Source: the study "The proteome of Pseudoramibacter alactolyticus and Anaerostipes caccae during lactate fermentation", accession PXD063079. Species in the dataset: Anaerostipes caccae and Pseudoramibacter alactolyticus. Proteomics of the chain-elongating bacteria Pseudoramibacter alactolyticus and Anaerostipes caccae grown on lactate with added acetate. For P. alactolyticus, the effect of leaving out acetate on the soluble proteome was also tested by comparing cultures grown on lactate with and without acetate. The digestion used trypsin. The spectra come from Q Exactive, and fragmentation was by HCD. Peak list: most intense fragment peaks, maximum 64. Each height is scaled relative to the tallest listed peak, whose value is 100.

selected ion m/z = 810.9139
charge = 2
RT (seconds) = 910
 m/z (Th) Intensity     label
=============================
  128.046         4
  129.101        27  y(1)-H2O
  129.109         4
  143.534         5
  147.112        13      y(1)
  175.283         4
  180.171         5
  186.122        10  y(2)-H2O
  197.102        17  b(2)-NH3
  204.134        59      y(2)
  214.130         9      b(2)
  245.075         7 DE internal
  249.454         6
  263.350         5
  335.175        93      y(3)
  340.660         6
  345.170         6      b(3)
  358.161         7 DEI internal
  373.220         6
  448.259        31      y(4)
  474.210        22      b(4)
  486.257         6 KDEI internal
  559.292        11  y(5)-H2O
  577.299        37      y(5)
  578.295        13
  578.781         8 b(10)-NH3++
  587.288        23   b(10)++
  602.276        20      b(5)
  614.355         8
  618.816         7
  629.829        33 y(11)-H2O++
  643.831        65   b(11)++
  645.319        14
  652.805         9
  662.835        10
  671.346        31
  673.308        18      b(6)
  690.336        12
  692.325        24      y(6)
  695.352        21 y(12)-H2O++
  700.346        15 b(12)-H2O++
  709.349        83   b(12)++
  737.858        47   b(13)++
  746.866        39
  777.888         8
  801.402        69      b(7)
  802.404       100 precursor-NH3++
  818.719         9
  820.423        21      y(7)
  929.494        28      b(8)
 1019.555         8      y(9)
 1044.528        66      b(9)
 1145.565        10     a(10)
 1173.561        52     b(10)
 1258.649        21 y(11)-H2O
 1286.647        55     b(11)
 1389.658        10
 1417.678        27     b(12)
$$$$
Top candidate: GRMEQAKKDEIMGK (prob. 0.99)
PTMs: none
Elemental formula: C66H117N21O22S2
Monoisotopic mass: 1619.8123 Da
Intensity explained: 84%
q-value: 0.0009
Source protein: 3-hydroxybutyryl-CoA dehydrogenase (HMP0721_1665, E6MHW0)
Residues: 55-68
Taxon: Pseudoramibacter alactolyticus